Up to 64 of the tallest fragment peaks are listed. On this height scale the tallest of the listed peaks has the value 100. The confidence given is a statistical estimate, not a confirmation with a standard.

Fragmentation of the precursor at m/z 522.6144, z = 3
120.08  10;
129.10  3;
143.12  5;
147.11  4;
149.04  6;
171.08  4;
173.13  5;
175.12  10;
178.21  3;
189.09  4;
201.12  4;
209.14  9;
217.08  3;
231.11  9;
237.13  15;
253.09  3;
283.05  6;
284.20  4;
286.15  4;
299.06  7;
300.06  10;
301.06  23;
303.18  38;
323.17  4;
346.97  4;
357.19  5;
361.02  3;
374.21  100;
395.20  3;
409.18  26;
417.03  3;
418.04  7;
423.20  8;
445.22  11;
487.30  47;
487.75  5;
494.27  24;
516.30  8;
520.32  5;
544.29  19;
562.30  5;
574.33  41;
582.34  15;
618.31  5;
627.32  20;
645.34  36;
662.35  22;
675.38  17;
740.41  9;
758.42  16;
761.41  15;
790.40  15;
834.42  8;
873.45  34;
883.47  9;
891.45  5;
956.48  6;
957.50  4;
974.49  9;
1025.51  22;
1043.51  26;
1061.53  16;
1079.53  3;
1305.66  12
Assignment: EPVHVTLDTSLAGAR
Chance of being right: 99%
Error: +0.3 ppm
Matched intensity: 57%
Backbone bonds with an ion: 8 of 14
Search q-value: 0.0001
Protein: Eukaryotic translation initiation factor 3 subunit F (LOC113506587, A0A7E5WWK3)
Position in protein: 111-125
Species: Trichoplusia ni
Neutral mass: 1564.821 Da
Annotation: 171.08 TS-18 internal | 173.13 VT-28 internal | 175.12 y1 | 189.09 TS internal | 201.12 VT internal | 209.14 VH-28 internal | 217.08 DT internal | 237.13 VH internal | 286.15 y3-17 | 303.18 y3 | 323.17 b6-18^2+ | 357.19 y4-17 | 374.21 y4 | 445.22 b4-18 | 487.30 y5 | 487.75 b9-18^2+ | 544.29 b5-18 | 562.30 b5 | 574.33 y6 | 645.34 b6-18 | 675.38 y7 | 758.42 b7-18 | 790.40 y8 | 873.45 b8-18 | 891.45 b8 | 974.49 b9-18 | 1061.53 b10-18 | 1079.53 b10

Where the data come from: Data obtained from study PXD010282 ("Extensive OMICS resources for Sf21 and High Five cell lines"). Species listed for the study: Spodoptera frugiperda and Trichoplusia ni. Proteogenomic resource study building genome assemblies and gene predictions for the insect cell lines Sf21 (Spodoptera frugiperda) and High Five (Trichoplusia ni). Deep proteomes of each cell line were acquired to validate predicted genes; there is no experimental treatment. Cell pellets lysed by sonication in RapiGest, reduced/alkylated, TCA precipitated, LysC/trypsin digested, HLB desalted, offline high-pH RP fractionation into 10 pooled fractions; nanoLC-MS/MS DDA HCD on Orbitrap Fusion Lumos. The sample: strain: High Five; material: cells; extract: tryptic peptides, high pH reversed-phase prefractionated; method: MaxQuant Andromeda peak list, HCD FTMS. Digestion: trypsin. Processing: isotope clusters collapsed and converted to charge 1; other peaks left as measured.